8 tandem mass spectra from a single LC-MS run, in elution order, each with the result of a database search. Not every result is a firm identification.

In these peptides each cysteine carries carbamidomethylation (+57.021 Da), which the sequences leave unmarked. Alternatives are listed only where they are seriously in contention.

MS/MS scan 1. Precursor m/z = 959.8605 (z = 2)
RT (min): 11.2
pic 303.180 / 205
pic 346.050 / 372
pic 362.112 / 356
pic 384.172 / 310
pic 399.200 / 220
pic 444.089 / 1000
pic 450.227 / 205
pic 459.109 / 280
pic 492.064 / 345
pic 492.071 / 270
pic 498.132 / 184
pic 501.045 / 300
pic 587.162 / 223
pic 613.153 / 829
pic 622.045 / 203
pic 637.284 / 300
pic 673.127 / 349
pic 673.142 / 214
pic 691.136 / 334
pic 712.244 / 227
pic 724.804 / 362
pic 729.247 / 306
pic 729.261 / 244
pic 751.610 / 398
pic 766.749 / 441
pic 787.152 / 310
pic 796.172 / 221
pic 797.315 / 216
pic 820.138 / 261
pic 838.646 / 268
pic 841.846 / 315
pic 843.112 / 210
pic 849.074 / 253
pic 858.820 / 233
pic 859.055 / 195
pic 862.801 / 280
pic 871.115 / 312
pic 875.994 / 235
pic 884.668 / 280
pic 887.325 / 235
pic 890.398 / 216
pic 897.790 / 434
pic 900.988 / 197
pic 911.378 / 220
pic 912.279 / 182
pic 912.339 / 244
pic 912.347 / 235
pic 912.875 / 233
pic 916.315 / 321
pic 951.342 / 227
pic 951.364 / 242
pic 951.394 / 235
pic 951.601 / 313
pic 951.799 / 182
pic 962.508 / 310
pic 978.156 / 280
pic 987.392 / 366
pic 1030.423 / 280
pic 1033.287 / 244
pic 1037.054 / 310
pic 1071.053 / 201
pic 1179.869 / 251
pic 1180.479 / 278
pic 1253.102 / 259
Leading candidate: VNNAS(+79.97)YCPHCGEESSK
Chance of being right: 0.45
Close rivals: VNNASY(+79.97)CPHCGEESSK [0.40]
Identified fragments, taking the likeliest candidate:
pic 303.180 / 205 n/a
pic 346.050 / 372 n/a
pic 362.112 / 356 n/a
pic 384.172 / 310 n/a
pic 399.200 / 220 b4
pic 444.089 / 1000 n/a
pic 450.227 / 205 y4
pic 459.109 / 280 n/a
pic 492.064 / 345 n/a
pic 492.071 / 270 n/a
pic 498.132 / 184 n/a
pic 501.045 / 300 n/a
pic 587.162 / 223 n/a
pic 613.153 / 829 n/a
pic 622.045 / 203 n/a
pic 637.284 / 300 n/a
pic 673.127 / 349 n/a
pic 673.142 / 214 n/a
pic 691.136 / 334 n/a
pic 712.244 / 227 b6-NH3
pic 724.804 / 362 n/a
pic 729.247 / 306 n/a
pic 729.261 / 244 b6
pic 751.610 / 398 n/a
pic 766.749 / 441 n/a
pic 787.152 / 310 n/a
pic 796.172 / 221 n/a
pic 797.315 / 216 n/a
pic 820.138 / 261 n/a
pic 838.646 / 268 n/a
pic 841.846 / 315 n/a
pic 843.112 / 210 n/a
pic 849.074 / 253 n/a
pic 858.820 / 233 n/a
pic 859.055 / 195 n/a
pic 862.801 / 280 n/a
pic 871.115 / 312 n/a
pic 875.994 / 235 n/a
pic 884.668 / 280 n/a
pic 887.325 / 235 n/a
pic 890.398 / 216 n/a
pic 897.790 / 434 n/a
pic 900.988 / 197 n/a
pic 911.378 / 220 n/a
pic 912.279 / 182 n/a
pic 912.339 / 244 n/a
pic 912.347 / 235 n/a
pic 912.875 / 233 n/a
pic 916.315 / 321 n/a
pic 951.342 / 227 precursor-NH3^2
pic 951.364 / 242 n/a
pic 951.394 / 235 n/a
pic 951.601 / 313 n/a
pic 951.799 / 182 n/a
pic 962.508 / 310 n/a
pic 978.156 / 280 n/a
pic 987.392 / 366 n/a
pic 1030.423 / 280 y9
pic 1033.287 / 244 n/a
pic 1037.054 / 310 n/a
pic 1071.053 / 201 n/a
pic 1179.869 / 251 n/a
pic 1180.479 / 278 n/a
pic 1253.102 / 259 n/a

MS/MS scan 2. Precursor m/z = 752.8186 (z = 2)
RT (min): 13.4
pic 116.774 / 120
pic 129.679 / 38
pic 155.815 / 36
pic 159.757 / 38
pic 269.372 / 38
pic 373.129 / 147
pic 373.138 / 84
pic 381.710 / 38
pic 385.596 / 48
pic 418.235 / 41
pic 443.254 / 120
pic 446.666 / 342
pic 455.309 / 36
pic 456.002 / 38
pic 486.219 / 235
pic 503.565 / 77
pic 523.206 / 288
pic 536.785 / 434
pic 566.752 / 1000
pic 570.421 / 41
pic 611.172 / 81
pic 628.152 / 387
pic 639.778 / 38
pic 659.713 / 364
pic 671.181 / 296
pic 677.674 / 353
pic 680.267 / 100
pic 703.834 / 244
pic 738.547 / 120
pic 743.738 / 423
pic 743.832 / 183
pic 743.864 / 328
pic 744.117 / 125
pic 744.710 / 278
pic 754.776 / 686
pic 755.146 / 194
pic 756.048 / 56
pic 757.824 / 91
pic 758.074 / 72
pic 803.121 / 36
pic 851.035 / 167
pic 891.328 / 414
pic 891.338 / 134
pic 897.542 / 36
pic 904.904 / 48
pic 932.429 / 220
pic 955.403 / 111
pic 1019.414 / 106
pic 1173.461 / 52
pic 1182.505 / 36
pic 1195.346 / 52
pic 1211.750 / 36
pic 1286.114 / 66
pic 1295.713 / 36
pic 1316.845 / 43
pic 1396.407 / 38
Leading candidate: AEGDIKPY(+79.97)SSSDR
Chance of being right: 0.90
Identified fragments:
pic 116.774 / 120 n/a
pic 129.679 / 38 n/a
pic 155.815 / 36 n/a
pic 159.757 / 38 n/a
pic 269.372 / 38 n/a
pic 373.129 / 147 n/a
pic 373.138 / 84 b4
pic 381.710 / 38 n/a
pic 385.596 / 48 n/a
pic 418.235 / 41 n/a
pic 443.254 / 120 n/a
pic 446.666 / 342 n/a
pic 455.309 / 36 n/a
pic 456.002 / 38 n/a
pic 486.219 / 235 b5
pic 503.565 / 77 n/a
pic 523.206 / 288 n/a
pic 536.785 / 434 n/a
pic 566.752 / 1000 y9^2
pic 570.421 / 41 n/a
pic 611.172 / 81 n/a
pic 628.152 / 387 n/a
pic 639.778 / 38 n/a
pic 659.713 / 364 n/a
pic 671.181 / 296 n/a
pic 677.674 / 353 n/a
pic 680.267 / 100 n/a
pic 703.834 / 244 precursor-H3PO4^2
pic 738.547 / 120 n/a
pic 743.738 / 423 n/a
pic 743.832 / 183 n/a
pic 743.864 / 328 n/a
pic 744.117 / 125 n/a
pic 744.710 / 278 n/a
pic 754.776 / 686 n/a
pic 755.146 / 194 n/a
pic 756.048 / 56 n/a
pic 757.824 / 91 n/a
pic 758.074 / 72 n/a
pic 803.121 / 36 n/a
pic 851.035 / 167 n/a
pic 891.328 / 414 y7
pic 891.338 / 134 n/a
pic 897.542 / 36 n/a
pic 904.904 / 48 n/a
pic 932.429 / 220 n/a
pic 955.403 / 111 n/a
pic 1019.414 / 106 y8
pic 1173.461 / 52 n/a
pic 1182.505 / 36 n/a
pic 1195.346 / 52 n/a
pic 1211.750 / 36 n/a
pic 1286.114 / 66 n/a
pic 1295.713 / 36 n/a
pic 1316.845 / 43 n/a
pic 1396.407 / 38 n/a

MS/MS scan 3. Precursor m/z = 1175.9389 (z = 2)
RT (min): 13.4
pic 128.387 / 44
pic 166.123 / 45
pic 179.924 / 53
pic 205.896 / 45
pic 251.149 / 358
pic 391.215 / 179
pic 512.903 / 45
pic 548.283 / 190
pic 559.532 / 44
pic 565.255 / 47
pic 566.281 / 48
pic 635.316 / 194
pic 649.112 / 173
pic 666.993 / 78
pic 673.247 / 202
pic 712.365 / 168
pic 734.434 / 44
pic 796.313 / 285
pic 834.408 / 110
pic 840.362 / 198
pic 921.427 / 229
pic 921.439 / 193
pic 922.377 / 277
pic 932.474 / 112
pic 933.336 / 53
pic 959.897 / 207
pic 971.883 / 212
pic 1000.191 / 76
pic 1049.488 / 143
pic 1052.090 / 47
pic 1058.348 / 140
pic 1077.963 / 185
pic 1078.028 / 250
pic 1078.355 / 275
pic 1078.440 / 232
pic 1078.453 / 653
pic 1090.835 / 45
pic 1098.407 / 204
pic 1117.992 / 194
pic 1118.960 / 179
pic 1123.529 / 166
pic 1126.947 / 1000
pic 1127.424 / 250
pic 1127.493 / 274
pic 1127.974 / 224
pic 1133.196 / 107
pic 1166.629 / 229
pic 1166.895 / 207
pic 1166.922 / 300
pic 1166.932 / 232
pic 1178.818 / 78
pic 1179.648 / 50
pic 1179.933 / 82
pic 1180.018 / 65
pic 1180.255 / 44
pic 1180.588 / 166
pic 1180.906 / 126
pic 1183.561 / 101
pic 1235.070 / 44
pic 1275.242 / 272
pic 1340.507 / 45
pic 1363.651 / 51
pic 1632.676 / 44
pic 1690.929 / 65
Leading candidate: HLDGEEDGS(+79.97)S(+79.97)DQSQASGTTGGR
Chance of being right: 0.90
Identified fragments:
pic 128.387 / 44 n/a
pic 166.123 / 45 n/a
pic 179.924 / 53 n/a
pic 205.896 / 45 n/a
pic 251.149 / 358 b2
pic 391.215 / 179 n/a
pic 512.903 / 45 n/a
pic 548.283 / 190 y6
pic 559.532 / 44 n/a
pic 565.255 / 47 n/a
pic 566.281 / 48 n/a
pic 635.316 / 194 y7
pic 649.112 / 173 n/a
pic 666.993 / 78 n/a
pic 673.247 / 202 n/a
pic 712.365 / 168 n/a
pic 734.434 / 44 n/a
pic 796.313 / 285 b7
pic 834.408 / 110 y9
pic 840.362 / 198 n/a
pic 921.427 / 229 n/a
pic 921.439 / 193 y10
pic 922.377 / 277 n/a
pic 932.474 / 112 n/a
pic 933.336 / 53 n/a
pic 959.897 / 207 n/a
pic 971.883 / 212 n/a
pic 1000.191 / 76 n/a
pic 1049.488 / 143 y11
pic 1052.090 / 47 n/a
pic 1058.348 / 140 n/a
pic 1077.963 / 185 n/a
pic 1078.028 / 250 n/a
pic 1078.355 / 275 n/a
pic 1078.440 / 232 n/a
pic 1078.453 / 653 n/a
pic 1090.835 / 45 n/a
pic 1098.407 / 204 y21-H2O^2
pic 1117.992 / 194 n/a
pic 1118.960 / 179 n/a
pic 1123.529 / 166 n/a
pic 1126.947 / 1000 precursor-H3PO4^2
pic 1127.424 / 250 n/a
pic 1127.493 / 274 n/a
pic 1127.974 / 224 n/a
pic 1133.196 / 107 n/a
pic 1166.629 / 229 n/a
pic 1166.895 / 207 n/a
pic 1166.922 / 300 precursor-H2O^2
pic 1166.932 / 232 n/a
pic 1178.818 / 78 n/a
pic 1179.648 / 50 n/a
pic 1179.933 / 82 n/a
pic 1180.018 / 65 n/a
pic 1180.255 / 44 n/a
pic 1180.588 / 166 n/a
pic 1180.906 / 126 n/a
pic 1183.561 / 101 n/a
pic 1235.070 / 44 n/a
pic 1275.242 / 272 n/a
pic 1340.507 / 45 n/a
pic 1363.651 / 51 n/a
pic 1632.676 / 44 n/a
pic 1690.929 / 65 n/a

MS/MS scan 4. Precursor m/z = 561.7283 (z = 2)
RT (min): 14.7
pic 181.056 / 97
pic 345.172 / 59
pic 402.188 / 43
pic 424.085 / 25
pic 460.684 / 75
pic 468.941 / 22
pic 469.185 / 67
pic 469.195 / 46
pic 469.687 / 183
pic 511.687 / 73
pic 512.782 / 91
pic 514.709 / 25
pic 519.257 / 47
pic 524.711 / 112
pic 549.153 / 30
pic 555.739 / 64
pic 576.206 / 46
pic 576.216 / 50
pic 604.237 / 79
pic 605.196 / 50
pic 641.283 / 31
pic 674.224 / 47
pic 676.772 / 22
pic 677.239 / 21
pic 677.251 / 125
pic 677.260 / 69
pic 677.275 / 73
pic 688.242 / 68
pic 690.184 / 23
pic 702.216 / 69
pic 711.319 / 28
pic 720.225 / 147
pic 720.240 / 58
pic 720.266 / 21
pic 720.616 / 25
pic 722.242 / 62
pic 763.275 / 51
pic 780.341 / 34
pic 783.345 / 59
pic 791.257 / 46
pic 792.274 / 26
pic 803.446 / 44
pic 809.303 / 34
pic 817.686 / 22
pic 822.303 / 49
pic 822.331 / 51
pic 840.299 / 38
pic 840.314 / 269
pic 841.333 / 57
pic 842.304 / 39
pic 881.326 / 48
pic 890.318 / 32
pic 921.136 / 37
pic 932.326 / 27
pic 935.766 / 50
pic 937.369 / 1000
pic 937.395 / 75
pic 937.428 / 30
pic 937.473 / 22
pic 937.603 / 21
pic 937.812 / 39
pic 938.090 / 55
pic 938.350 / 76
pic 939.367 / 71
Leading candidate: GQPYTY(+79.97)DAK
Chance of being right: 0.99
Identified fragments:
pic 181.056 / 97 n/a
pic 345.172 / 59 n/a
pic 402.188 / 43 n/a
pic 424.085 / 25 n/a
pic 460.684 / 75 n/a
pic 468.941 / 22 n/a
pic 469.185 / 67 y7^2
pic 469.195 / 46 n/a
pic 469.687 / 183 n/a
pic 511.687 / 73 n/a
pic 512.782 / 91 n/a
pic 514.709 / 25 n/a
pic 519.257 / 47 n/a
pic 524.711 / 112 y8-NH3^2
pic 549.153 / 30 n/a
pic 555.739 / 64 n/a
pic 576.206 / 46 y4
pic 576.216 / 50 n/a
pic 604.237 / 79 n/a
pic 605.196 / 50 int(PYTY(+79.97))
pic 641.283 / 31 n/a
pic 674.224 / 47 n/a
pic 676.772 / 22 n/a
pic 677.239 / 21 n/a
pic 677.251 / 125 y5
pic 677.260 / 69 n/a
pic 677.275 / 73 n/a
pic 688.242 / 68 n/a
pic 690.184 / 23 n/a
pic 702.216 / 69 n/a
pic 711.319 / 28 n/a
pic 720.225 / 147 int(PYTY(+79.97)D)
pic 720.240 / 58 n/a
pic 720.266 / 21 n/a
pic 720.616 / 25 n/a
pic 722.242 / 62 n/a
pic 763.275 / 51 n/a
pic 780.341 / 34 n/a
pic 783.345 / 59 n/a
pic 791.257 / 46 int(PYTY(+79.97)DA)
pic 792.274 / 26 n/a
pic 803.446 / 44 n/a
pic 809.303 / 34 n/a
pic 817.686 / 22 n/a
pic 822.303 / 49 y6-H2O
pic 822.331 / 51 n/a
pic 840.299 / 38 n/a
pic 840.314 / 269 y6
pic 841.333 / 57 n/a
pic 842.304 / 39 n/a
pic 881.326 / 48 n/a
pic 890.318 / 32 n/a
pic 921.136 / 37 n/a
pic 932.326 / 27 n/a
pic 935.766 / 50 n/a
pic 937.369 / 1000 y7
pic 937.395 / 75 n/a
pic 937.428 / 30 n/a
pic 937.473 / 22 n/a
pic 937.603 / 21 n/a
pic 937.812 / 39 n/a
pic 938.090 / 55 n/a
pic 938.350 / 76 n/a
pic 939.367 / 71 n/a

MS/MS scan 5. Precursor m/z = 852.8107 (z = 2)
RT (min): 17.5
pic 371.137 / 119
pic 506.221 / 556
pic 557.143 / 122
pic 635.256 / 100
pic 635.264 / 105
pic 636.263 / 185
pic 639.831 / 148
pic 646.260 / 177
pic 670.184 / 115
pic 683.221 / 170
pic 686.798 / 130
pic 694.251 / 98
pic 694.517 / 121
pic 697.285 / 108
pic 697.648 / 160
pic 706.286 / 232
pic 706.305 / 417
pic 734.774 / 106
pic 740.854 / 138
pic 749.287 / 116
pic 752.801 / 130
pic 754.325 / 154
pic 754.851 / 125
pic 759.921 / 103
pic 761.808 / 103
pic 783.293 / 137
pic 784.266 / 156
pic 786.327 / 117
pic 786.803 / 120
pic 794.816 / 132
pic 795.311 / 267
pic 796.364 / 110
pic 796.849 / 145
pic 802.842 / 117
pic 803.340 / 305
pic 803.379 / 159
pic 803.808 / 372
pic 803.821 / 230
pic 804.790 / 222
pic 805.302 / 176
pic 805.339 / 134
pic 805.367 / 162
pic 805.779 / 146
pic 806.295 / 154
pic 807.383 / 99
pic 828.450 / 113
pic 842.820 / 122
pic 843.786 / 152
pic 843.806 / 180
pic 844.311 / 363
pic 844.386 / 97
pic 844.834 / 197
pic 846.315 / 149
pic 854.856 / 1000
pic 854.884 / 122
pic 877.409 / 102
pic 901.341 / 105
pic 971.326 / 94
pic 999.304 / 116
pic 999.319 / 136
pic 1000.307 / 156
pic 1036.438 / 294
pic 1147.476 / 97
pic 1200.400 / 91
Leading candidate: EGES(+79.97)GECAVAESEDR
Chance of being right: 0.90
Identified fragments:
pic 371.137 / 119 n/a
pic 506.221 / 556 y4
pic 557.143 / 122 n/a
pic 635.256 / 100 n/a
pic 635.264 / 105 y5
pic 636.263 / 185 n/a
pic 639.831 / 148 n/a
pic 646.260 / 177 y12-H3PO4^2
pic 670.184 / 115 n/a
pic 683.221 / 170 n/a
pic 686.798 / 130 n/a
pic 694.251 / 98 n/a
pic 694.517 / 121 n/a
pic 697.285 / 108 n/a
pic 697.648 / 160 n/a
pic 706.286 / 232 n/a
pic 706.305 / 417 y6
pic 734.774 / 106 n/a
pic 740.854 / 138 n/a
pic 749.287 / 116 n/a
pic 752.801 / 130 n/a
pic 754.325 / 154 n/a
pic 754.851 / 125 n/a
pic 759.921 / 103 n/a
pic 761.808 / 103 n/a
pic 783.293 / 137 n/a
pic 784.266 / 156 n/a
pic 786.327 / 117 n/a
pic 786.803 / 120 n/a
pic 794.816 / 132 n/a
pic 795.311 / 267 n/a
pic 796.364 / 110 n/a
pic 796.849 / 145 n/a
pic 802.842 / 117 n/a
pic 803.340 / 305 n/a
pic 803.379 / 159 n/a
pic 803.808 / 372 n/a
pic 803.821 / 230 precursor-H3PO4^2
pic 804.790 / 222 n/a
pic 805.302 / 176 n/a
pic 805.339 / 134 n/a
pic 805.367 / 162 y7
pic 805.779 / 146 n/a
pic 806.295 / 154 n/a
pic 807.383 / 99 n/a
pic 828.450 / 113 n/a
pic 842.820 / 122 n/a
pic 843.786 / 152 n/a
pic 843.806 / 180 precursor-H2O^2
pic 844.311 / 363 precursor-H2O^2 M+1
pic 844.386 / 97 n/a
pic 844.834 / 197 n/a
pic 846.315 / 149 n/a
pic 854.856 / 1000 n/a
pic 854.884 / 122 n/a
pic 877.409 / 102 n/a
pic 901.341 / 105 b9-H3PO4
pic 971.326 / 94 a9
pic 999.304 / 116 n/a
pic 999.319 / 136 b9
pic 1000.307 / 156 n/a
pic 1036.438 / 294 y9
pic 1147.476 / 97 y10-H2O
pic 1200.400 / 91 n/a

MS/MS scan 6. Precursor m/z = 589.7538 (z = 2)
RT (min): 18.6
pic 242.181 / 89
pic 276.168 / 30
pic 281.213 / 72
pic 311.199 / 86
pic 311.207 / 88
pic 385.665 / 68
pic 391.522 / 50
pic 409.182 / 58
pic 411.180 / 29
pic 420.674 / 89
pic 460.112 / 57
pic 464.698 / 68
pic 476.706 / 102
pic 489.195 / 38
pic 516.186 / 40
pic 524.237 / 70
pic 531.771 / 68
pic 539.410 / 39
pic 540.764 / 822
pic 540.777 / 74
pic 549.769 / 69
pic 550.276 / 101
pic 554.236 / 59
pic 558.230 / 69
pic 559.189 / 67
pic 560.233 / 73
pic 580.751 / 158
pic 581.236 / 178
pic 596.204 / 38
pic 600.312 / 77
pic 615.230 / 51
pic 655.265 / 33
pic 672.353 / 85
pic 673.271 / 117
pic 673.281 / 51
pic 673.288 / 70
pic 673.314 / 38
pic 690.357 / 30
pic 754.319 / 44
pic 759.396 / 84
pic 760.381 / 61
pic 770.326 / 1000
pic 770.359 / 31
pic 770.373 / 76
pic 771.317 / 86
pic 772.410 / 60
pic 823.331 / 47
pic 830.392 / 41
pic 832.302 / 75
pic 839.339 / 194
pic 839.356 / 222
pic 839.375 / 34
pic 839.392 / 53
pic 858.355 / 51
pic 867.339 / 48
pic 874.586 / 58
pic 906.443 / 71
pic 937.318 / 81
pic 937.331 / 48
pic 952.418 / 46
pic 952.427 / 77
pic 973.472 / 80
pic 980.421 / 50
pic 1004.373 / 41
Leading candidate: KIS(+79.97)PPSY(+79.97)AR
Chance of being right: 0.98
Identified fragments:
pic 242.181 / 89 n/a
pic 276.168 / 30 n/a
pic 281.213 / 72 n/a
pic 311.199 / 86 n/a
pic 311.207 / 88 b3-H3PO4
pic 385.665 / 68 y6^2
pic 391.522 / 50 n/a
pic 409.182 / 58 b3
pic 411.180 / 29 n/a
pic 420.674 / 89 n/a
pic 460.112 / 57 n/a
pic 464.698 / 68 n/a
pic 476.706 / 102 n/a
pic 489.195 / 38 y3
pic 516.186 / 40 n/a
pic 524.237 / 70 n/a
pic 531.771 / 68 n/a
pic 539.410 / 39 n/a
pic 540.764 / 822 precursor-H3PO4^2
pic 540.777 / 74 n/a
pic 549.769 / 69 n/a
pic 550.276 / 101 n/a
pic 554.236 / 59 n/a
pic 558.230 / 69 n/a
pic 559.189 / 67 y4-NH3
pic 560.233 / 73 n/a
pic 580.751 / 158 precursor-H2O^2
pic 581.236 / 178 precursor-NH3^2
pic 596.204 / 38 n/a
pic 600.312 / 77 n/a
pic 615.230 / 51 n/a
pic 655.265 / 33 y5-H2O
pic 672.353 / 85 n/a
pic 673.271 / 117 y5
pic 673.281 / 51 n/a
pic 673.288 / 70 b6-NH3
pic 673.314 / 38 n/a
pic 690.357 / 30 n/a
pic 754.319 / 44 n/a
pic 759.396 / 84 n/a
pic 760.381 / 61 n/a
pic 770.326 / 1000 y6
pic 770.359 / 31 n/a
pic 770.373 / 76 n/a
pic 771.317 / 86 n/a
pic 772.410 / 60 n/a
pic 823.331 / 47 n/a
pic 830.392 / 41 n/a
pic 832.302 / 75 n/a
pic 839.339 / 194 y7-H3PO4
pic 839.356 / 222 n/a
pic 839.375 / 34 n/a
pic 839.392 / 53 n/a
pic 858.355 / 51 n/a
pic 867.339 / 48 n/a
pic 874.586 / 58 n/a
pic 906.443 / 71 n/a
pic 937.318 / 81 y7
pic 937.331 / 48 n/a
pic 952.418 / 46 n/a
pic 952.427 / 77 y8-H3PO4
pic 973.472 / 80 n/a
pic 980.421 / 50 n/a
pic 1004.373 / 41 b8

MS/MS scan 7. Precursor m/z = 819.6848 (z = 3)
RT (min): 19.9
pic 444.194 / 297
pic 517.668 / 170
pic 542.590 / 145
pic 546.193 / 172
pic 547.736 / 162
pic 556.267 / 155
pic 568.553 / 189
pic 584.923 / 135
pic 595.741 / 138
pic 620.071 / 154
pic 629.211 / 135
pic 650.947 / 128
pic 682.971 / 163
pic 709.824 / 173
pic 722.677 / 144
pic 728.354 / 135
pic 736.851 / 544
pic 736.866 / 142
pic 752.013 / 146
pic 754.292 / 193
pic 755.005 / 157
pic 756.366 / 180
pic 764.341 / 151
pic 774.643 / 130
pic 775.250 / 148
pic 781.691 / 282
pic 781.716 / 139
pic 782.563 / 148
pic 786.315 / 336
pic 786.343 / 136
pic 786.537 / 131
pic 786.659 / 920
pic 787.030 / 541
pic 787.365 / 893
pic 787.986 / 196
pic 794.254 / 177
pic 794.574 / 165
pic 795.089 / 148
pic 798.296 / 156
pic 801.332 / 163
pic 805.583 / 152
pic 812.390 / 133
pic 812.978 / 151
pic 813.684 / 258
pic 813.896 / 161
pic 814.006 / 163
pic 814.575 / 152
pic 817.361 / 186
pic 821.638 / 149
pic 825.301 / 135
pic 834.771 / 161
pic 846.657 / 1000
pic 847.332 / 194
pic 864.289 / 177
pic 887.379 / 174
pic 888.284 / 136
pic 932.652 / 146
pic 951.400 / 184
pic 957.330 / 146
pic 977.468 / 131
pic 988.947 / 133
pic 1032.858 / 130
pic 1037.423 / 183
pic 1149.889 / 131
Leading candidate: VPAQCTVPSHPQST(+79.97)PVHS(+79.97)PDR
Chance of being right: 0.35
Close rivals: VPAQCTVPS(+79.97)HPQSTPVHS(+79.97)PDR [0.20]; VPAQCTVPSHPQS(+79.97)TPVHS(+79.97)PDR [0.05]
Identified fragments, taking the likeliest candidate:
pic 444.194 / 297 y7^2
pic 517.668 / 170 n/a
pic 542.590 / 145 n/a
pic 546.193 / 172 n/a
pic 547.736 / 162 n/a
pic 556.267 / 155 n/a
pic 568.553 / 189 n/a
pic 584.923 / 135 n/a
pic 595.741 / 138 n/a
pic 620.071 / 154 n/a
pic 629.211 / 135 n/a
pic 650.947 / 128 n/a
pic 682.971 / 163 n/a
pic 709.824 / 173 n/a
pic 722.677 / 144 n/a
pic 728.354 / 135 n/a
pic 736.851 / 544 b14-H3PO4^2
pic 736.866 / 142 n/a
pic 752.013 / 146 n/a
pic 754.292 / 193 n/a
pic 755.005 / 157 n/a
pic 756.366 / 180 b7
pic 764.341 / 151 n/a
pic 774.643 / 130 n/a
pic 775.250 / 148 n/a
pic 781.691 / 282 n/a
pic 781.716 / 139 n/a
pic 782.563 / 148 n/a
pic 786.315 / 336 n/a
pic 786.343 / 136 n/a
pic 786.537 / 131 n/a
pic 786.659 / 920 y20^3
pic 787.030 / 541 precursor-H3PO4^3
pic 787.365 / 893 precursor-H3PO4^3 M+1
pic 787.986 / 196 n/a
pic 794.254 / 177 n/a
pic 794.574 / 165 n/a
pic 795.089 / 148 n/a
pic 798.296 / 156 n/a
pic 801.332 / 163 n/a
pic 805.583 / 152 n/a
pic 812.390 / 133 n/a
pic 812.978 / 151 n/a
pic 813.684 / 258 precursor-H2O^3
pic 813.896 / 161 n/a
pic 814.006 / 163 precursor-NH3^3
pic 814.575 / 152 n/a
pic 817.361 / 186 n/a
pic 821.638 / 149 n/a
pic 825.301 / 135 n/a
pic 834.771 / 161 n/a
pic 846.657 / 1000 n/a
pic 847.332 / 194 n/a
pic 864.289 / 177 n/a
pic 887.379 / 174 y7
pic 888.284 / 136 n/a
pic 932.652 / 146 n/a
pic 951.400 / 184 y16^2
pic 957.330 / 146 n/a
pic 977.468 / 131 n/a
pic 988.947 / 133 n/a
pic 1032.858 / 130 n/a
pic 1037.423 / 183 n/a
pic 1149.889 / 131 n/a

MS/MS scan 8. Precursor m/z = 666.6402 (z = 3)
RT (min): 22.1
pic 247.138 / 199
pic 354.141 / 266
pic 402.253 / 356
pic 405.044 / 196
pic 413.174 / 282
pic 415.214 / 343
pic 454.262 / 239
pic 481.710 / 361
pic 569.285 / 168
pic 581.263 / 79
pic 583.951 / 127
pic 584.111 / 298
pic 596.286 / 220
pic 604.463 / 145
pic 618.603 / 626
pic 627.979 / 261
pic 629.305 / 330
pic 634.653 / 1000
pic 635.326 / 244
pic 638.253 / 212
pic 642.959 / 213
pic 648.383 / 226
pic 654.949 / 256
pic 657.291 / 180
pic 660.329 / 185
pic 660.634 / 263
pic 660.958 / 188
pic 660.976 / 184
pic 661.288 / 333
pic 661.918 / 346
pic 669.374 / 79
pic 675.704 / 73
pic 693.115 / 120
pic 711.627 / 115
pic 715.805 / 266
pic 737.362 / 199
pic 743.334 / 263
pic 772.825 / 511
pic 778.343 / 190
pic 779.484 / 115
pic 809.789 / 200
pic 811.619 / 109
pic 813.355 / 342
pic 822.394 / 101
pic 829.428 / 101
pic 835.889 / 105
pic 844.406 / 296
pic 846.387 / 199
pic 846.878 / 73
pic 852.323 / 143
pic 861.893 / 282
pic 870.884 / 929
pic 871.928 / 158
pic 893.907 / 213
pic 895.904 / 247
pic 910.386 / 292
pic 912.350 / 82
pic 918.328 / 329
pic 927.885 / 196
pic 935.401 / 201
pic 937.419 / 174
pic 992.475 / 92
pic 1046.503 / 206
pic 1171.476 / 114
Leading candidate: KEPVDEDLY(+79.97)PEHYRK
Chance of being right: 0.90
Identified fragments:
pic 247.138 / 199 n/a
pic 354.141 / 266 n/a
pic 402.253 / 356 n/a
pic 405.044 / 196 n/a
pic 413.174 / 282 n/a
pic 415.214 / 343 y6^2
pic 454.262 / 239 b4
pic 481.710 / 361 n/a
pic 569.285 / 168 b5
pic 581.263 / 79 n/a
pic 583.951 / 127 n/a
pic 584.111 / 298 n/a
pic 596.286 / 220 n/a
pic 604.463 / 145 n/a
pic 618.603 / 626 n/a
pic 627.979 / 261 n/a
pic 629.305 / 330 n/a
pic 634.653 / 1000 n/a
pic 635.326 / 244 n/a
pic 638.253 / 212 n/a
pic 642.959 / 213 n/a
pic 648.383 / 226 n/a
pic 654.949 / 256 n/a
pic 657.291 / 180 n/a
pic 660.329 / 185 n/a
pic 660.634 / 263 precursor-H2O^3
pic 660.958 / 188 precursor-NH3^3
pic 660.976 / 184 n/a
pic 661.288 / 333 precursor-NH3^3 M+1
pic 661.918 / 346 n/a
pic 669.374 / 79 n/a
pic 675.704 / 73 n/a
pic 693.115 / 120 n/a
pic 711.627 / 115 n/a
pic 715.805 / 266 n/a
pic 737.362 / 199 n/a
pic 743.334 / 263 n/a
pic 772.825 / 511 y11^2
pic 778.343 / 190 n/a
pic 779.484 / 115 n/a
pic 809.789 / 200 n/a
pic 811.619 / 109 n/a
pic 813.355 / 342 b7
pic 822.394 / 101 n/a
pic 829.428 / 101 y6
pic 835.889 / 105 n/a
pic 844.406 / 296 n/a
pic 846.387 / 199 n/a
pic 846.878 / 73 n/a
pic 852.323 / 143 n/a
pic 861.893 / 282 y13-H2O^2
pic 870.884 / 929 y13^2
pic 871.928 / 158 n/a
pic 893.907 / 213 n/a
pic 895.904 / 247 n/a
pic 910.386 / 292 n/a
pic 912.350 / 82 n/a
pic 918.328 / 329 n/a
pic 927.885 / 196 n/a
pic 935.401 / 201 y14^2
pic 937.419 / 174 n/a
pic 992.475 / 92 n/a
pic 1046.503 / 206 n/a
pic 1171.476 / 114 n/a

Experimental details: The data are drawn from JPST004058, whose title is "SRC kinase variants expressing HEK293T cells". Sampled organism(s): Homo sapiens. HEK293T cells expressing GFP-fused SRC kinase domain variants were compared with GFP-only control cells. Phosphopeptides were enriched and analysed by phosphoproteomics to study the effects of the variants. Recorded for this sample: strain: HEK293T; material: cell lysate; extract: TiO2 phosphopeptide enrichment. Protease used: trypsin.